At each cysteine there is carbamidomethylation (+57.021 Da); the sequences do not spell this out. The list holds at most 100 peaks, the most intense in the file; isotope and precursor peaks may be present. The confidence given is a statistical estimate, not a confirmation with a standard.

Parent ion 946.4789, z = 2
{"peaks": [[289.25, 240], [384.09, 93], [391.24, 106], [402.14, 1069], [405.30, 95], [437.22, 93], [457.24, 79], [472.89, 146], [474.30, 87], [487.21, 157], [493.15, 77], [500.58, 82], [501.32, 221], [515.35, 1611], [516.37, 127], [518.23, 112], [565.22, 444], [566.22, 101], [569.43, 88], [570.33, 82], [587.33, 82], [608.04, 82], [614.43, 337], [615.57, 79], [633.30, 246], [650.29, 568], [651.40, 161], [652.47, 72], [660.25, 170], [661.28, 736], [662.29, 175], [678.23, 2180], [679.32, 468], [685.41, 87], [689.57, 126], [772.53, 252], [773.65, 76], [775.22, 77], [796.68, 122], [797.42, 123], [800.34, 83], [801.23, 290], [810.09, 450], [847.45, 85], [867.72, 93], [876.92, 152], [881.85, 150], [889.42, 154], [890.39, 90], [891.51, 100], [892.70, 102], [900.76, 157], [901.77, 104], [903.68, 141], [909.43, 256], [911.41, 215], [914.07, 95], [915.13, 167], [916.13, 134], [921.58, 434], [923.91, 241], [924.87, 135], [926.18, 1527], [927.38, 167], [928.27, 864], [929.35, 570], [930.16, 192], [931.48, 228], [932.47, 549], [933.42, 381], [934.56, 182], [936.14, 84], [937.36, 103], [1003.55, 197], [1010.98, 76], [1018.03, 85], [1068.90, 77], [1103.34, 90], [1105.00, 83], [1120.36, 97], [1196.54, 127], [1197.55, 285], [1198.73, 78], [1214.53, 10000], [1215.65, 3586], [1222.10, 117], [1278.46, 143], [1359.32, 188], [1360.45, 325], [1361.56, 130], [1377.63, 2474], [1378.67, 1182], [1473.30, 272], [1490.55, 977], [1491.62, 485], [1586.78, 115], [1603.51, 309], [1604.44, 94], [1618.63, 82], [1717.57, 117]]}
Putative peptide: ICQLYPNACSAVILNR
Posterior probability: 99%
Chemical formula: C81H134N24O24S2; Monoisotopic mass: 1890.9444 Da; Backbone bonds with an ion: 5 of 15; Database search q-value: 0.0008; Protein: Poly(A) polymerase (PAP1, P29468); Protein positions: 243-258; Order taken from the database: I1-C2, Q3-Y5, P6-C9, S10-A11, V12-L14, N15-R16
Fragment matches: 289.25 y2, 402.14 b3 or y3, 515.35 y4 or b4, 614.43 y5, 615.57 y5 isotope, 650.29 a5, 661.28 b5-NH3, 662.29 b5-NH3 isotope, 678.23 b5, 679.32 b5 isotope, 772.53 y7, 773.65 y7 isotope, 810.09 y14 2+, 1197.55 y11-NH3, 1198.73 y11-NH3 isotope, 1214.53 y11, 1215.65 y11 isotope, 1360.45 b12-NH3, 1361.56 b12-NH3 isotope, 1377.63 y12 or b12, 1490.55 b13 or y13, 1603.51 b14, 1604.44 b14 isotope

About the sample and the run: The sample is from Saccharomyces cerevisiae. Conditions of this sample: material: daughter cells; treatment: alpha-factor synchronization; time: one cell cycle after G1 release; fraction: fraction 22. Proteins were digested with trypsin. Recorded on LTQ Orbitrap. Fragment tolerance: 0.5 m/z.